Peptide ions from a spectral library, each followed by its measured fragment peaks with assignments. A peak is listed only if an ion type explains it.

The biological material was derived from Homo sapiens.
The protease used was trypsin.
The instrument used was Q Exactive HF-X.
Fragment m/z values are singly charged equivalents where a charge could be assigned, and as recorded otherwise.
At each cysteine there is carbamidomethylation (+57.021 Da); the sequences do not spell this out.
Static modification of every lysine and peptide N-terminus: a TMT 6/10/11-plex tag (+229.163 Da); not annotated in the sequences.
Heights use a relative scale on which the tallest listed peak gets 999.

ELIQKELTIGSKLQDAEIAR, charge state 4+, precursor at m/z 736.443
102.055|35 <imm. E>
158.093|44 <y1-NH3>
175.119|290 <y1>
229.130|36 <y2-NH3>
230.171|665 <cleaved tag>
331.218|49 <a1>
359.214|125 <b1>
359.240|93 <y3>
559.321|281 <y5>
585.383|54 <b3>
615.405|52 <internal-IGSK>
713.442|49 <b4>
728.454|45 <internal-IQKE>
802.407|28 <y7>
915.492|38 <y8>
1070.699|64 <b5>
1171.752|59 <a6>
1199.743|158 <b6>
1312.829|91 <b7>
1395.865|35 <b8-H2O>
1413.877|216 <b8>
1416.805|76 <y11>
1526.961|39 <b9>
1529.890|35 <y12>
1630.940|49 <y13>
1744.022|56 <y14>
1873.064|30 <y15>
2028.271|35 <b12>
2141.359|32 <b13>
2269.415|42 <b14>
2358.382|34 <y17>
2384.444|246 <b15>
2455.493|37 <b16>
2471.467|37 <y18>
2556.530|57 <a17>
2584.532|304 <b17>
2697.608|52 <b18>
2942.758|999 <parent>
Confidence: 99%

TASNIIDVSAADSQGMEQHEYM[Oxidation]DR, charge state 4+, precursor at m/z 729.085
101.071|81 <imm. Q>
102.055|76 <imm. E>
104.053|33 <imm. M>
110.072|167 <imm. H>
136.076|67 <imm. Y>
158.093|35 <y1-NH3>
175.120|342 <y1>
210.088|33 <y3-H2O++>
212.104|45 <internal-SAA-H2O>
230.114|36 <internal-SAA>
230.171|477 <cleaved tag>
258.110|60 <internal-AAD>
273.120|67 <y2-NH3>
284.126|89 <internal-DVS-H2O>
290.147|39 <y2>
302.136|42 <internal-DVS>
331.219|68 <b1>
345.141|62 <internal-SAAD>
388.148|32 <internal-DSQG>
402.257|81 <b2>
471.278|39 <b3-H2O>
489.289|119 <b3>
536.248|81 <y4-CH4SO>
575.337|76 <a4>
585.321|88 <b4-H2O>
600.247|45 <y4>
603.332|999 <b4>
665.292|66 <y5-CH4SO>
688.422|141 <a5>
716.417|586 <b5>
802.350|88 <y6-CH4SO>
829.501|78 <b6>
930.411|47 <y7-CH4SO>
944.528|211 <b7>
1059.453|55 <y8-CH4SO>
1247.514|134 <y10-CH4SO>
1311.513|66 <y10>
1422.544|32 <y11-NH3>
1526.605|36 <y12>
1577.630|33 <y13-CH4SO>
Confidence: 95%

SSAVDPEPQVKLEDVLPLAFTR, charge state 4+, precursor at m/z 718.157
101.071|84 <imm. Q>
102.055|116 <imm. E>
112.087|36 <imm. R-NH3>
120.081|479 <imm. F>
158.093|52 <y1-NH3>
175.119|263 <y1>
230.171|999 <cleaved tag>
282.183|111 <internal-PLA>
317.203|55 <b1>
325.188|38 <internal-PQV>
404.235|87 <b2>
447.278|67 <a3>
475.273|305 <b3>
494.274|85 <y4>
546.346|54 <a4>
574.341|195 <b4>
682.447|184 <internal-PQVK>
689.369|746 <b5>
704.411|478 <y6>
715.421|56 <internal-KLED>
786.420|51 <b6>
795.531|55 <internal-PQVKL>
817.495|64 <y7>
887.470|43 <a7>
915.465|123 <b7>
1031.592|66 <y9>
1160.635|43 <y10>
Confidence: 99%